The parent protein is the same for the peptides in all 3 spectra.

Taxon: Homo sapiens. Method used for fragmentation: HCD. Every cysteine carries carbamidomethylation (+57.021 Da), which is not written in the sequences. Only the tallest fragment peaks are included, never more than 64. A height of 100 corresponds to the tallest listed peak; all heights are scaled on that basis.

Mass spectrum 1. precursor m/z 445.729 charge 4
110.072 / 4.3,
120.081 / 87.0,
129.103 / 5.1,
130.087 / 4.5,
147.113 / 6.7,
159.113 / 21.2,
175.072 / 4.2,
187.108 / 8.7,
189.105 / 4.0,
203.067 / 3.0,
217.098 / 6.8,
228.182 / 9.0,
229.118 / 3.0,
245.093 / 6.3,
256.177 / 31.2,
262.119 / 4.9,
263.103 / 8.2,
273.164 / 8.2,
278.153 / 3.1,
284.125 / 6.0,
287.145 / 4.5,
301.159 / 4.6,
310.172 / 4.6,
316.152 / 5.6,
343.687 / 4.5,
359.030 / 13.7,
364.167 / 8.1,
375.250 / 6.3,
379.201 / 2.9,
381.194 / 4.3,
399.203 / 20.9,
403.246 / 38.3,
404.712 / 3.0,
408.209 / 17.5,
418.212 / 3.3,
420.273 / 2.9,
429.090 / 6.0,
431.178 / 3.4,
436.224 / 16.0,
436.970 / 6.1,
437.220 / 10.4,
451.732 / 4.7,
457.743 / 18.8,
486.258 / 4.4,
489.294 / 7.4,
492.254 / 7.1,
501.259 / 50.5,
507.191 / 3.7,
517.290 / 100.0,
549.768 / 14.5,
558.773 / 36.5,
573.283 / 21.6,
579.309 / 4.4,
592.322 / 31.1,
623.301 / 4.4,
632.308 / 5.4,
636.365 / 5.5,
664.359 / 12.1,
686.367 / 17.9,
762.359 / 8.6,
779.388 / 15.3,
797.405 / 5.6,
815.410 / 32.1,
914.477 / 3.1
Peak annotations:
y1: 147.113
y2: 278.153
y3: 379.201
y4: 436.224
y5: 573.283
y5^2+: 287.145
y6: 686.367
y6^2+: 343.687
y7: 815.410
y7^2+: 408.209
y8: 914.477
y8^2+: 457.743
y9^2+: 501.259
y10^2+: 558.773
y11^2+: 632.308
b2: 256.177
b3: 403.246
b4: 517.290
b5: 664.359
b6: 779.388
y1-H2O: 129.103
y1-NH3: 130.087
y4-H2O: 418.212
y7-H2O: 797.405
y7-H2O^2+: 399.203
y9-H2O^2+: 492.254
y10-H2O^2+: 549.768
y11-H2O^2+: 623.301
b6-NH3: 762.359
b6-H2O^2+: 381.194
a2: 228.182
a3: 375.250
a4: 489.294
a5: 636.365
internal SV-CO: 159.113
internal DS-CO: 175.072
internal SV: 187.108
internal DS: 203.067
internal VE: 229.118
internal FN: 262.119
internal FD: 263.103
internal SVE: 316.152
internal DSVE: 431.178
imm. H: 110.072
imm. F: 120.081
Possible peptides:
#1 RVFNFDSVELHGTMK: 0.99

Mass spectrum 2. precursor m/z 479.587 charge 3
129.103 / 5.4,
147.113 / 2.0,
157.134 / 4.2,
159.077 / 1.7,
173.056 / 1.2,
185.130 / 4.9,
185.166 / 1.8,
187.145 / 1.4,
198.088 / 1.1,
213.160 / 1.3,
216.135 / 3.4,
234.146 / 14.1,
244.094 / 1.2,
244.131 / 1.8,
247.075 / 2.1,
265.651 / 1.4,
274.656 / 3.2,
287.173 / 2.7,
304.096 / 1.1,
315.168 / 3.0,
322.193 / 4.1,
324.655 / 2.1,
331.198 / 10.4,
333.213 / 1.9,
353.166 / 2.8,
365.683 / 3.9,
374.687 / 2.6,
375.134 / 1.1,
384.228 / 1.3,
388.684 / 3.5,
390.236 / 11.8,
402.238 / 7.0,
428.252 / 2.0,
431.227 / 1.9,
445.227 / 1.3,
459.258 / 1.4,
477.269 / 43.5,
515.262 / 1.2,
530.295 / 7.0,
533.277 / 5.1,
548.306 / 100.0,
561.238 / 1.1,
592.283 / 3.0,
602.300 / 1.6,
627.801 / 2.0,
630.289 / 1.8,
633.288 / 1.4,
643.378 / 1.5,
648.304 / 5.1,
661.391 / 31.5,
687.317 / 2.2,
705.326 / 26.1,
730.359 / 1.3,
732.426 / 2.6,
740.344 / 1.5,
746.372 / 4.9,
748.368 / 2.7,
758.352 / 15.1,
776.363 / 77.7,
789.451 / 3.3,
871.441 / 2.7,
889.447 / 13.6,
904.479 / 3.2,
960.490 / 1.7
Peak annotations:
y1: 147.113
y2: 234.146
y3: 333.213
y4: 390.236
y5: 477.269
y6: 548.306
y6^2+: 274.656
y7: 661.391
y7^2+: 331.198
y8: 732.426
y9: 789.451
y10: 904.479
b2: 216.135
b4: 402.238
b5: 533.277
b6: 648.304
b6^2+: 324.655
b7: 705.326
b7^2+: 353.166
b8: 776.363
b8^2+: 388.684
b9: 889.447
b9^2+: 445.227
b10: 960.490
y1-H2O: 129.103
y5-H2O: 459.258
y6-H2O: 530.295
y6-H2O^2+: 265.651
y7-H2O: 643.378
y7-H2O^2+: 322.193
b4-H2O: 384.228
b5-H2O: 515.262
b6-H2O: 630.289
b7-H2O: 687.317
b8-H2O: 758.352
b9-H2O: 871.441
a8: 748.368
internal AI-CO: 157.134
internal AS: 159.077
internal DG: 173.056
internal AI: 185.130
internal DGA: 244.094
internal SGV: 244.131
internal MD: 247.075
internal MDG: 304.096
internal ASGV: 315.168
internal MDGA: 375.134
Possible peptides:
#1 KSSVMDGAIASGVSK: 0.99

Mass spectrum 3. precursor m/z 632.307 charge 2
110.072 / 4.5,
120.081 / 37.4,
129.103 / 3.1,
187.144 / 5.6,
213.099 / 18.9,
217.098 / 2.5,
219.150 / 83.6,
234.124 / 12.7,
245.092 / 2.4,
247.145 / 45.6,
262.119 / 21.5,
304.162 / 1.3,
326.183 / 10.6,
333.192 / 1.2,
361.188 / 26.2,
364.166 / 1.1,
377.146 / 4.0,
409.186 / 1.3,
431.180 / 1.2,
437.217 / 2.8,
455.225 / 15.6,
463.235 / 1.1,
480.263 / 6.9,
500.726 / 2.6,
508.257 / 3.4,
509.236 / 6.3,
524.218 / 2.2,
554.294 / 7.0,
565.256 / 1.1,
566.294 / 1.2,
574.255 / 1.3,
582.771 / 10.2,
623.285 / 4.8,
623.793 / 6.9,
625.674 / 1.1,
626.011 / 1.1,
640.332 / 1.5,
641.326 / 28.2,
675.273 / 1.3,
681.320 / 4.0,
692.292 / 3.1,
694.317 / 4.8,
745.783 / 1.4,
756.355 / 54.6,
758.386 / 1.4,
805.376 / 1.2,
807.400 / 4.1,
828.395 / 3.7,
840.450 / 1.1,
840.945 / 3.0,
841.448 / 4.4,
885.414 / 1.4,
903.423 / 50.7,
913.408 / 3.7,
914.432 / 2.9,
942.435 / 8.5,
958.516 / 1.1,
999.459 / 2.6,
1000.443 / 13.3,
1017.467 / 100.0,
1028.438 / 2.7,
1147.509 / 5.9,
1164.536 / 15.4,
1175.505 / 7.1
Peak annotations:
y2: 213.099
y3: 326.183
y4: 455.225
y5: 554.294
y6: 641.326
y7: 756.355
y8: 903.423
y9: 1017.467
y9^2+: 509.236
y10: 1164.536
y10^2+: 582.771
b2: 247.145
b3: 361.188
b4: 508.257
b5: 623.285
y4-H2O: 437.217
y8-H2O: 885.414
y9-H2O: 999.459
y9-NH3: 1000.443
y9-NH3^2+: 500.726
y10-NH3: 1147.509
y10-NH3^2+: 574.255
a2: 219.150
a3: 333.192
a4: 480.263
p-NH3^2+: 623.793
internal FN-CO: 234.124
internal FN: 262.119
internal NFD: 377.146
internal FNF: 409.186
internal DSVE: 431.180
internal FNFD: 524.218
imm. H: 110.072
imm. F: 120.081
Possible peptides:
#1 VFNFDSVELHG: 0.99

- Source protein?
  WD repeat-containing protein 20 (WDR20, Q8TBZ3).

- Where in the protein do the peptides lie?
  RVFNFDSVELHGTMK (245-259), VFNFDSVELHG (246-256), KSSVMDGAIASGVSK (446-460).

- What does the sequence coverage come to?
  Of 569 residues, they cover 30 (5%).